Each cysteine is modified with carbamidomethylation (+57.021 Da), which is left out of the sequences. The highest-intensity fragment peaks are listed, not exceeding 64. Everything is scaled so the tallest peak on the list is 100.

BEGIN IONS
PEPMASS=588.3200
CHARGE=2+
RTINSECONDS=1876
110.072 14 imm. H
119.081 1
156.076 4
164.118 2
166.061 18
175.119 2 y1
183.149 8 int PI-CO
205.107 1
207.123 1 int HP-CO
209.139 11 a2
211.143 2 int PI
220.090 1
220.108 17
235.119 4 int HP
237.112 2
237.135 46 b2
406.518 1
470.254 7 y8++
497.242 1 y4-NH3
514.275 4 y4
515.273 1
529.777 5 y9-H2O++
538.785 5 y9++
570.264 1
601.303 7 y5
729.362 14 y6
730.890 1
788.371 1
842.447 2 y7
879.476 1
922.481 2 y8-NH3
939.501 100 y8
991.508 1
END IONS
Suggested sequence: VHPIQSPQNR
Match confidence: 99%
Formula: C50H82N18O15
Monoisotopic mass: 1174.6207 Da
Protein: Cytosolic arginine sensor for mTORC1 subunit 1 (CASTOR1, Q8WTX7)
Location: 174-183
Stretches of unproven order: P7-N9

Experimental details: The sample derives from Homo sapiens. The technique used to fragment the peptides was HCD.